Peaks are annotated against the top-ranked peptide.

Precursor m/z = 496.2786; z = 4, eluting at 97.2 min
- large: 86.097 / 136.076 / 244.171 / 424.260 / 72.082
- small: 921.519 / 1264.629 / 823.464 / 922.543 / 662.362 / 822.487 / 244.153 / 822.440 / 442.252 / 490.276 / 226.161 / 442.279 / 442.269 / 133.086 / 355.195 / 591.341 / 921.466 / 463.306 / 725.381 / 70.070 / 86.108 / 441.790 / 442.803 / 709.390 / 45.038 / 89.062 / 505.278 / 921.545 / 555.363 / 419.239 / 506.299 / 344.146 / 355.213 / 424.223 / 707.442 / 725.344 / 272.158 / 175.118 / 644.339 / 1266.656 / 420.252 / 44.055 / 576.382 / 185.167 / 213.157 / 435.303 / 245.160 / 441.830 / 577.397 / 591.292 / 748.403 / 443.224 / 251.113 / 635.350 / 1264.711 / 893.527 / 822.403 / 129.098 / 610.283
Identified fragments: 72.082 [imm. V], 86.097 [imm. L/I], 136.076 [imm. Y], 185.167 [a2+], 213.157 [b2+], 244.171 [y2+], 344.146 [int(IDD)], 424.260 [y4-H2O+], 435.303 [a4+], 442.269 [y4+], 463.306 [b4+], 555.363 [y5+], 576.382 [b5+], 707.442 [b6+], 822.440 [b7+], 893.527 [a8+], 921.519 [b8+], 1264.629 [b11+]
Peptide candidates:
1. VILHLMDVIDDYIPTPK (confident, 99%)
Calculated mass: 1981.0594 Da
Mass error: +13.0 ppm
Intensity explained: 47%
From protein: Elongation factor Tu (tuf, A5VJ92)
Location: 189-205
Protein's organism: Limosilactobacillus reuteri
Observed mass: 1981.085 Da
Residues whose order the peaks leave open: V1-I2, L3-H4, I9-D11, P14-T15, P16-K17

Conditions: Recorded for this sample: organism: Lactobacillus reuteri; strain: ATCC 23272; material: cell pellet; time: 60 h growth; medium: MRS broth, anaerobic. Cleaved with trypsin. Measured on TripleTOF 5600.